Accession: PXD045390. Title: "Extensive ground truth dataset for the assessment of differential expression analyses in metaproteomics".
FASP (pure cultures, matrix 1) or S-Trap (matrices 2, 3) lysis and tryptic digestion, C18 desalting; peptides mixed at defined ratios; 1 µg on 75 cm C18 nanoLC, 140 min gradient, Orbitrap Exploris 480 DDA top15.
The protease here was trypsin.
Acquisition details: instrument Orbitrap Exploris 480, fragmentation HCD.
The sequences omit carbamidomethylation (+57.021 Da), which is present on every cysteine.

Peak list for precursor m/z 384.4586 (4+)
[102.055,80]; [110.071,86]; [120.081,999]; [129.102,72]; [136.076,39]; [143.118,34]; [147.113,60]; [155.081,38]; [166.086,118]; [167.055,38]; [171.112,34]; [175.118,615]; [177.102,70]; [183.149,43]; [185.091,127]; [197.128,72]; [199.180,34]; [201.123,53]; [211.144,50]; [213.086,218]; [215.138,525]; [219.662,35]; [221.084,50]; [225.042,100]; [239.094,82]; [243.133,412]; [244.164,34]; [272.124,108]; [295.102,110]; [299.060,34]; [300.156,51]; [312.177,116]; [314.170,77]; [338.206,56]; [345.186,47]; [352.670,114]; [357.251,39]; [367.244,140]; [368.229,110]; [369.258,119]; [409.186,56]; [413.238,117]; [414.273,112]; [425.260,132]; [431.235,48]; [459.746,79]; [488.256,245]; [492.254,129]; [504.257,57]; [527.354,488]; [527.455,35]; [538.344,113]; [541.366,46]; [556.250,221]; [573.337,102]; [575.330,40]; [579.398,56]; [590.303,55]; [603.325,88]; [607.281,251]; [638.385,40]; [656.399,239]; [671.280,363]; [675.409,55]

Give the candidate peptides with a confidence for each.
1) LEIGFGGGEHLIHR	99%

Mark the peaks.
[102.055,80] immonium E; [110.071,86] immonium H; [120.081,999] immonium F; [129.102,72] ?; [136.076,39] ?; [143.118,34] IG-CO internal; [147.113,60] ?; [155.081,38] ?; [166.086,118] ?; [167.055,38] ?; [171.112,34] IG internal; [175.118,615] y1; [177.102,70] ?; [183.149,43] ?; [185.091,127] ?; [197.128,72] ?; [199.180,34] ?; [201.123,53] ?; [211.144,50] ?; [213.086,218] ?; [215.138,525] a2; [219.662,35] ?; [221.084,50] ?; [225.042,100] ?; [239.094,82] ?; [243.133,412] b2; [244.164,34] ?; [272.124,108] ?; [295.102,110] ?; [299.060,34] ?; [300.156,51] EIG internal; [312.177,116] y2; [314.170,77] ?; [338.206,56] y5 2+; [345.186,47] ?; [352.670,114] ?; [357.251,39] ?; [367.244,140] ?; [368.229,110] ?; [369.258,119] ?; [409.186,56] ?; [413.238,117] b4; [414.273,112] ?; [425.260,132] y3; [431.235,48] y7 2+; [459.746,79] y8 2+; [488.256,245] y9 2+; [492.254,129] ?; [504.257,57] ?; [527.354,488] ?; [527.455,35] ?; [538.344,113] y4; [541.366,46] ?; [556.250,221] ?; [573.337,102] ?; [575.330,40] ?; [579.398,56] ?; [590.303,55] y11 2+; [603.325,88] ?; [607.281,251] ?; [638.385,40] ?; [656.399,239] ?; [671.280,363] ?; [675.409,55] y5

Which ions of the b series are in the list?
b2 and b4.